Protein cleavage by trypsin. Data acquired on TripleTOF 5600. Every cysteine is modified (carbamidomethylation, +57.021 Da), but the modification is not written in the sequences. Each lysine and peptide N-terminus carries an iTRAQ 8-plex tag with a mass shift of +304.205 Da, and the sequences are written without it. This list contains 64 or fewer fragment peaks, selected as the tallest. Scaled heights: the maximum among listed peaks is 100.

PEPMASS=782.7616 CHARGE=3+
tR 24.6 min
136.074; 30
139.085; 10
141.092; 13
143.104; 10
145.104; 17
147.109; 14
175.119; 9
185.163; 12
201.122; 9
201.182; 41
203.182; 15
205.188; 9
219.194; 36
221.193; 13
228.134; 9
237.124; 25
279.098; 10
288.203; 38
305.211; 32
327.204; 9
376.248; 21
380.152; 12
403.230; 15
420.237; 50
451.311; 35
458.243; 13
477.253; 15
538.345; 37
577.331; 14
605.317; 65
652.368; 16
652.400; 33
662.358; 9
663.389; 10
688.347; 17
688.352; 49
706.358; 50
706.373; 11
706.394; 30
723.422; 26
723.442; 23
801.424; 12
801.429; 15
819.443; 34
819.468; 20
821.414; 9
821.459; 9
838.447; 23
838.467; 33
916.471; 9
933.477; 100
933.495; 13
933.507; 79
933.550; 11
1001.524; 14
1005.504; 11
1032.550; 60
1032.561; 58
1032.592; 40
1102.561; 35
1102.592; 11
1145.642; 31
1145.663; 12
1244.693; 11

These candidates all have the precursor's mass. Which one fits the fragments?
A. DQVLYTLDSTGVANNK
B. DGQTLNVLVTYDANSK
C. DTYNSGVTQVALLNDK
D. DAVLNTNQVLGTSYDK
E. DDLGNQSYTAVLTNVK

Select B (DGQTLNVLVTYDANSK). Compare the matched b and y ions: 3 for A, 16 for B, 2 for C, 3 for D and 3 for E.

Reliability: 99%
Matched peaks:
136.074,imm Y
201.122,int. VT
228.134,int. LN
279.098,int. YD
305.211,tag ion
327.204,int. LNV
420.237,b1
451.311,y1
477.253,b2
538.345,y2
577.331,a3
605.317,b3
652.400,y3
688.352,b4-H2O
706.373,b4
706.394,y4-NH3
723.422,y4
801.429,b5-H2O
819.443,b5
838.467,y5
916.471,b6-NH3
933.495,b6
1001.524,y6
1032.561,b7
1102.561,y7
1145.642,b8
1244.693,b9